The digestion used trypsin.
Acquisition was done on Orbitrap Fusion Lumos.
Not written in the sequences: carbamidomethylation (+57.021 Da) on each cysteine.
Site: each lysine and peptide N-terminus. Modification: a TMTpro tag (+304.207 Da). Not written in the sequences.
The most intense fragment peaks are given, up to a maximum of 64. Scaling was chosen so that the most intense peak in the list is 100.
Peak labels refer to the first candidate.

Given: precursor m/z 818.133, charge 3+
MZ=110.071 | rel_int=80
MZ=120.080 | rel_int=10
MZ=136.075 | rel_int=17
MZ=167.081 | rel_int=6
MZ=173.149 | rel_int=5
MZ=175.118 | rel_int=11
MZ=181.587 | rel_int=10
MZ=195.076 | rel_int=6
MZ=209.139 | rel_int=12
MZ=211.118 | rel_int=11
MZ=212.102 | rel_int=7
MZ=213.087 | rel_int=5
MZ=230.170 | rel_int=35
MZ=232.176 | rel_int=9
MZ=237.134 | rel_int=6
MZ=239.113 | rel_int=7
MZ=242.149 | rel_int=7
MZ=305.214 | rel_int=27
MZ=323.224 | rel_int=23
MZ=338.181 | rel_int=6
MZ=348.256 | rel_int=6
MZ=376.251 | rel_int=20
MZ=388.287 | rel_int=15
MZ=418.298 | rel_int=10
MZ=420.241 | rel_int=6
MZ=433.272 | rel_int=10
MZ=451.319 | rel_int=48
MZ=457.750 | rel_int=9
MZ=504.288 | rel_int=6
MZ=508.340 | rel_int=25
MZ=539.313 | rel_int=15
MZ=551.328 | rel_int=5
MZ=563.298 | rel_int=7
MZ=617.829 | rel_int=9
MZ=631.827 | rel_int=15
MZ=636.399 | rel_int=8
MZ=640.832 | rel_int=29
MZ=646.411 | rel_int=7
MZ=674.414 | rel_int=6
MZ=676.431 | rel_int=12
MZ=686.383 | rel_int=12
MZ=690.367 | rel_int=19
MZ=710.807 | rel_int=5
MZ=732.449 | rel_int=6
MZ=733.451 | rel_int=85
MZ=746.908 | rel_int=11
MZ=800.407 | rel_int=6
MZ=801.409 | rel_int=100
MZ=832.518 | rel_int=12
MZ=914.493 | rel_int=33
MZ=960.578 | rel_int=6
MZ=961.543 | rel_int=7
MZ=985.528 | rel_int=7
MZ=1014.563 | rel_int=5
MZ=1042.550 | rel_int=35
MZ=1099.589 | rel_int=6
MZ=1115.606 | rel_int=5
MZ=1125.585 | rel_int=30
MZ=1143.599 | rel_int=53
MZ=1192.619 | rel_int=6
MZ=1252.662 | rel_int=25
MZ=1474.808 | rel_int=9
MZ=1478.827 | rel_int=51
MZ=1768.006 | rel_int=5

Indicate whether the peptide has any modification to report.
No modification to report.

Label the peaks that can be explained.
451.319 y1, 508.340 y2, 636.399 y3, 733.451 y4, 832.518 y5, 960.578 y6, 376.251 b1, 539.313 b2, 686.383 b3, 801.409 b4, 914.493 b5, 1042.550 b6, 1143.599 b7, 640.832 b8²⁺, 690.367 b9²⁺, 746.908 b10²⁺, 1125.585 b7-H2O, 631.827 b8-H2O²⁺, 1474.808 b10-H2O, 348.256 a1, 1014.563 a6, 1115.606 a7, 209.139 internal-HV-CO, 211.118 internal-TH-CO, 237.134 internal-HV, 239.113 internal-TH, 242.149 internal-LQ, 338.181 internal-THV, 110.071 imm(H), 120.080 imm(F), 136.075 imm(Y), 305.214 cleaved tag

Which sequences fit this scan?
{"AYFDLQTHVIQVPQGK": "very strong"}

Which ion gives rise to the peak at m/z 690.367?
m/z 690.367 = b9²⁺; the first 9 residues (AYFDLQTHV), charge 2+.

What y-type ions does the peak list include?
y1, y2, y3, y4, y5 and y6.

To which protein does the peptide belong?
PHD finger protein 10 (Phf10, Q9D8M7), residues 223 to 238.